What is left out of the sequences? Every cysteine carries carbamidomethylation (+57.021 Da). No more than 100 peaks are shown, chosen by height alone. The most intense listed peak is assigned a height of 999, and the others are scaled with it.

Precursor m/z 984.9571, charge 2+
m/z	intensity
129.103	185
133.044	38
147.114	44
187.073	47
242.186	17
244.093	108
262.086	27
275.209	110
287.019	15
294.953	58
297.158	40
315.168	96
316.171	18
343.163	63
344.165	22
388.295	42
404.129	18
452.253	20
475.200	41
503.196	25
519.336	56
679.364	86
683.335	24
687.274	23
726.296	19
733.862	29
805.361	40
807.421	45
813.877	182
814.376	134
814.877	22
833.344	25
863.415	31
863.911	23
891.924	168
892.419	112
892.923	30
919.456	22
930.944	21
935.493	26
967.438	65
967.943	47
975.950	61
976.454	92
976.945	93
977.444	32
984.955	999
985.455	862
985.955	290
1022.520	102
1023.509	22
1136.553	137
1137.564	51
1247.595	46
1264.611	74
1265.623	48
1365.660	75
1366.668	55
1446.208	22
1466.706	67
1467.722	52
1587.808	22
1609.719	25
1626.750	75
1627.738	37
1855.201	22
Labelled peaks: 147.114 [y1 +K] | 275.209 [y2 +K] | 388.295 [y3 +L] | 519.336 [y4 +M] | 679.364 [y5 +C] | 807.421 [y6 +Q] | 935.493 [y7 +Q] | 1022.520 [y8 +S] | 1136.553 [y9 +N] | 1264.611 [y10 +Q] | 1365.660 [y11 +T] | 683.335 [y11++] | 1466.706 [y12 +T] | 733.862 [y12++] | 1626.750 [y13 +C] | 813.877 [y13++] | 863.415 [y14++ +V] | 891.924 [y15++ +G] | 187.073 [b2 +GE] | 244.093 [b3 +G] | 343.163 [b4 +V] | 503.196 [b5 +C] | 833.344 [b8 +TTQ] | 129.103 [y1-H2O] | 1247.595 [y10-NH3] | 1609.719 [y13-NH3] | 805.361 [y13-NH3++] | 687.274 [b7-H2O] | 315.168 [a4] | 475.200 [a5] | 975.950 [precursor-H2O++] | 976.454 [precursor-NH3++] | 984.955 [precursor++] | 242.186 [internal LK] | 262.086 [internal CT] | 133.044 [immonium C(cam)] | 316.171 [a4 iso1] | 344.165 [b4 iso1] | 814.376 [y13++ iso1] | 814.877 [y13++ iso2] | 863.911 [y14++ iso1] | 892.419 [y15++ iso1] | 892.923 [y15++ iso2] | 985.455 [precursor++ iso1] | 985.955 [precursor++ iso2] | 1137.564 [y9 iso1] | 1265.623 [y10 iso1] | 1366.668 [y11 iso1] | 1467.722 [y12 iso1]
Best candidate: GEGVCTTQNSQQCMLKK - 0.99
Error: +6.8 ppm; Bond coverage: 15 of 16; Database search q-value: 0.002; Taxon: Mus musculus; Residues the ladder does not order: G1-E2

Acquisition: Biological source: Mus musculus. The study looks for post-translational modifications on mouse protamine 1 to begin to understand the role of conserved non-arginine residues in sperm DNA compaction. Acid-extracted sperm protein was gel-separated, and the protamine band was digested with three different proteases, each analysed separately by LC-MS/MS. Conditions of this sample: material: sperm; extract: acid-extracted protein, gel band of protamine 1 and 2. The protein sample was treated with trypsin for digestion. Instrument of acquisition: Q Exactive.